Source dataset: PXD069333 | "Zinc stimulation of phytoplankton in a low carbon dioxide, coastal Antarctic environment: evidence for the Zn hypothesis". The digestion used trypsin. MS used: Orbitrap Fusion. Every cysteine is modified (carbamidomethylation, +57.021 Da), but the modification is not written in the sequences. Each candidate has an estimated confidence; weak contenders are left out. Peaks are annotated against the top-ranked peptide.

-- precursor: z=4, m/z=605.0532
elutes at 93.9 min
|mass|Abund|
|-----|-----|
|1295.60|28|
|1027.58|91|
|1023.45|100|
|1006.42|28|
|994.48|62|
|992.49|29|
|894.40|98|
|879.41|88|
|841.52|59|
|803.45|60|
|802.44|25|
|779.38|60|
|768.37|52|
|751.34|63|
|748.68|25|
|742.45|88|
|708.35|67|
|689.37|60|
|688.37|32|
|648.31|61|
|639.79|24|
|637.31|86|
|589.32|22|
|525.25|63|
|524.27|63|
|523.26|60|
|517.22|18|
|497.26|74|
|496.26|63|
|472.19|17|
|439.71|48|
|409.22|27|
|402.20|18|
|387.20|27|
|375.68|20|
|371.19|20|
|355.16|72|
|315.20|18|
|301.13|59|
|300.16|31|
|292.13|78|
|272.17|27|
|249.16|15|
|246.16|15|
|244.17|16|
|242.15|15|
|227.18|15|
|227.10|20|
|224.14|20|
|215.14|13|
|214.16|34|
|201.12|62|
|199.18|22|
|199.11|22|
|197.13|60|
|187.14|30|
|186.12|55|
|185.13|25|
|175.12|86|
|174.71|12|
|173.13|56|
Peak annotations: y1 +R = 175.12, y2 +A = 246.16, y3 +Y = 409.22, y4 +N = 523.26, y5 +N = 637.31, y6 +A = 708.35, y7 +A = 779.38, y8 +D = 894.40, y9 +E = 1023.45, y12 +SGK = 1295.60, y12^2 = 648.31, b2 +QL = 242.15, b6 = 768.37, y9-17 = 1006.42, y12-17^2 = 639.79, b2-18 = 224.14, b3-18 = 387.20, b4-18 = 524.27, b4-17 = 525.25, b6-17 = 751.34, b6-18^2 = 375.68, b7-17 = 879.41, b7-18^2 = 439.71, b8-17 = 992.49, b12-17^2 = 689.37, a2 = 214.16, int(IS-28) = 173.13, int(GK) = 186.12, int(PE-28) = 199.11, int(LI-28) = 199.18, int(IS) = 201.12, int(PE) = 227.10, int(LI) = 227.18, int(YH) = 301.13, int(PEQ) = 355.16, int(EQL) = 371.19, int(SGKE) = 402.20
Peptide: QLYHPEQLISGKEDAANNYAR (confidence 50%); QLYHPEQIISGKEDAANNYAR (confidence 50%)
Measured neutral mass: 2416.184 Da